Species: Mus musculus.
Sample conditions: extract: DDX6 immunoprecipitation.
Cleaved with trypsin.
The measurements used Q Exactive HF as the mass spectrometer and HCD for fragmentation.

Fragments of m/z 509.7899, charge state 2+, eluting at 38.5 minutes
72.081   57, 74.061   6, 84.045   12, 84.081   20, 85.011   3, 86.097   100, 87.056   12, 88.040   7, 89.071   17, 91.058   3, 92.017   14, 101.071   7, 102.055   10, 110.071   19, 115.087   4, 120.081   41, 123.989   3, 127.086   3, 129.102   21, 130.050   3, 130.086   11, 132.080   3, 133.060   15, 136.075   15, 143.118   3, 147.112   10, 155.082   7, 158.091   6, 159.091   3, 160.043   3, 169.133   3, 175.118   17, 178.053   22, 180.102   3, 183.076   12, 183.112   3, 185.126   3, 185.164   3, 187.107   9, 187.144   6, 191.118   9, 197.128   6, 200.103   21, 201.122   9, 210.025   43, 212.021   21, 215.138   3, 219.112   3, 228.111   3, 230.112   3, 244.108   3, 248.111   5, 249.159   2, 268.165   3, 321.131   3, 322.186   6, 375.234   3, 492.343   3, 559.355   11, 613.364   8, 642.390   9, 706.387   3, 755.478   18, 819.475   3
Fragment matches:
| m/z | ion |
|---|---|
| 175.12 | y1 +R |
| 375.23 | y3 +LS |
| 559.36 | y5 +AL |
| 706.39 | y6 +M[Oxidation] |
| 819.48 | y7 +L |
| 200.10 | b2 +AQ |
| 158.09 | y1-NH3 |
| 642.39 | y6-CH4SO |
| 755.48 | y7-CH4SO |
| 183.08 | b2-NH3 |
| 84.05 | Q-NH3 immonium |
| 86.10 | L/I immonium |
| 101.07 | Q immonium |
Call: AQLM[Oxidation]ALLSR
Posterior probability: 99%
Not ruled out: none found
Elemental formula: C43H79N13O13S; Calculated monoisotopic mass: 1017.5641 Da; Cleavages seen: 5 of 8; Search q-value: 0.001; From protein: Zygote arrest protein 1 (Zar1, Q80SU3); Order not fixed by the main ion series: A1-Q2, A5-L6, L7-S8